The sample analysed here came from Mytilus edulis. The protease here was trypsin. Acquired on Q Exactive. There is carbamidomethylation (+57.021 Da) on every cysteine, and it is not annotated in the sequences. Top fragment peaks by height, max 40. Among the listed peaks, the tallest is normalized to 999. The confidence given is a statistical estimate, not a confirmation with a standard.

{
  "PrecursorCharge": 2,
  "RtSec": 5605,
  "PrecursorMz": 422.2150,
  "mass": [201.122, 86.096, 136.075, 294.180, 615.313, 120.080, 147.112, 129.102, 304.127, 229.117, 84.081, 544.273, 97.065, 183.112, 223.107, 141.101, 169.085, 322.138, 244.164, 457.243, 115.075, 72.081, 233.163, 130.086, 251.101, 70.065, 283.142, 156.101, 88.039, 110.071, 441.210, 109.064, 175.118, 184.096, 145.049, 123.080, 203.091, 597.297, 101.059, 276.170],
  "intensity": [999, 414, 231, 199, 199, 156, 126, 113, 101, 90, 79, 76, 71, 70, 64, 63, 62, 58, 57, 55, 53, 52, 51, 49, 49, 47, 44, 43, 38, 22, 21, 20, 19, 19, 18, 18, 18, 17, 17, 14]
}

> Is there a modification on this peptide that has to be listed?
No reportable modification.

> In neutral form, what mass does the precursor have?
842.415 Da, i.e. (m/z − 1.00728) × 2.

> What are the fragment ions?
147.11 y1
294.18 y2
457.24 y3
544.27 y4
615.31 y5
229.12 b2
129.10 y1-H2O
130.09 y1-NH3
276.17 y2-H2O
597.30 y5-H2O
88.04 a1
201.12 a2
223.11 int(SY-CO)
251.10 int(SY)
304.13 int(ASY-H2O)
322.14 int(ASY)
84.08 imm K-NH3
86.10 imm L/I
120.08 imm F
136.08 imm Y

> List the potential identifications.
DLASYFK
Chance of being right: 99%

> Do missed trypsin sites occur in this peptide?
There are none.